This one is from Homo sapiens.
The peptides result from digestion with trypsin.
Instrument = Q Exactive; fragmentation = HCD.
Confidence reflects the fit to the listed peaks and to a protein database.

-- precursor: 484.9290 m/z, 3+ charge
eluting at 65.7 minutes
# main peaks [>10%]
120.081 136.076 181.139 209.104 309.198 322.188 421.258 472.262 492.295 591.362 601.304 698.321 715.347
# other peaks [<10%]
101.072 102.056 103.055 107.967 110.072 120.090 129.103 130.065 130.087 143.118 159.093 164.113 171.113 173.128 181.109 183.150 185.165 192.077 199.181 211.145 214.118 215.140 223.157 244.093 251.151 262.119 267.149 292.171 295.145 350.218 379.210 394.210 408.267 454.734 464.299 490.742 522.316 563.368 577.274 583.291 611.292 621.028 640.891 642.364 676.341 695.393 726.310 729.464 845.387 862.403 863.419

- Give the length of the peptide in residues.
  12 amino acid residues.

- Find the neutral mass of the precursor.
  With 1.00728 as the proton mass, (m/z − 1.00728) × 3 = 1451.765 Da.

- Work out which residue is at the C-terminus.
  Residue: arginine (R).

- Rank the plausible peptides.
  AHLVAVFNEYQR[+6.0201]
Confidence in the match: 99%

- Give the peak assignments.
  181.139 = y1; 309.198 = y2; 472.262 = y3; 601.304 = y4; 715.347 = y5; 209.104 = b2; 322.188 = b3; 421.258 = b4; 492.295 = b5; 591.362 = b6; 164.113 = y1-NH3; 292.171 = y2-NH3; 583.291 = y4-H2O; 698.321 = y5-NH3; 845.387 = y6-NH3; 181.109 = a2; 464.299 = a5; 563.368 = a6; 143.118 = internal-VA-CO; 171.113 = internal-VA; 223.157 = internal-HL-CO; 244.093 = internal-NE; 251.151 = internal-HL; 262.119 = internal-FN; 350.218 = internal-HLV; 101.072 = imm(Q); 102.056 = imm(E); 110.072 = imm(H); 120.081 = imm(F); 136.076 = imm(Y)

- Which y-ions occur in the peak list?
  y1, y2, y3, y4 and y5.